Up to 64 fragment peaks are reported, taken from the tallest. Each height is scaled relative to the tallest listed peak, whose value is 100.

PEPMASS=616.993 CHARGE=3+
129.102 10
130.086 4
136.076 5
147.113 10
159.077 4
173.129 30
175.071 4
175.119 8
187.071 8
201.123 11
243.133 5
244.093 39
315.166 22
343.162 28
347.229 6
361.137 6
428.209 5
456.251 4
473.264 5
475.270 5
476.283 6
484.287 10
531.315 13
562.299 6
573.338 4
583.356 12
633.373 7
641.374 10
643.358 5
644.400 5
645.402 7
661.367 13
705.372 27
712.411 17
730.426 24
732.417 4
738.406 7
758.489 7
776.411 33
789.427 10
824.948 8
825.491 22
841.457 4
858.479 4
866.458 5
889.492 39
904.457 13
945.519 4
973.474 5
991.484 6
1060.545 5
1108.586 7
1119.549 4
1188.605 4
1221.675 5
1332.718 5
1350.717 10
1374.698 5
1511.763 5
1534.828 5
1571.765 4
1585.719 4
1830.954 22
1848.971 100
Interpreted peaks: y1 = 147.11; y3 = 347.23; y4 = 484.29; y5 = 583.36; y6 = 730.43; y7 = 858.48; y8 = 945.52; y8²⁺ = 473.26; y9 = 1060.55; y10 = 1188.61; y12 = 1374.70; y13 = 1511.76; b4 = 475.27; b5 = 562.30; b6 = 661.37; b7 = 789.43; b8 = 904.46; b9 = 991.48; b10 = 1119.55; y1-H2O = 129.10; y1-NH3 = 130.09; y6-H2O = 712.41; y7-NH3 = 841.46; b6-H2O = 643.36; b9-H2O = 973.47; b14-H2O = 1571.77; a6 = 633.37; precursor = 1848.97; int. SVQ = 315.17; int. VQD = 343.16
Hits:
1. (pyro)-QLLHSVQDSQFVHSIK, 99%
Molecular formula: C83H129N23O25
Monoisotopic mass: 1847.9530 Da
Intensity explained: 48%
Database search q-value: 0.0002
Neutral mass: 1847.957 Da

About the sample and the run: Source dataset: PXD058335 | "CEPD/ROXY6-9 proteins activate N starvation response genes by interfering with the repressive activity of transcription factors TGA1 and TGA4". Material from Arabidopsis thaliana was analysed. Experimental condition: strain: Col-0; material: root; treatment: biotin 150 µM, 1 h; extract: streptavidin pull-down of biotinylated proteins. The proteins were cleaved with trypsin. Source instrument: Q Exactive HF. Peaks come from MaxQuant's processed lists, in which most multiply charged fragments are given as 1+.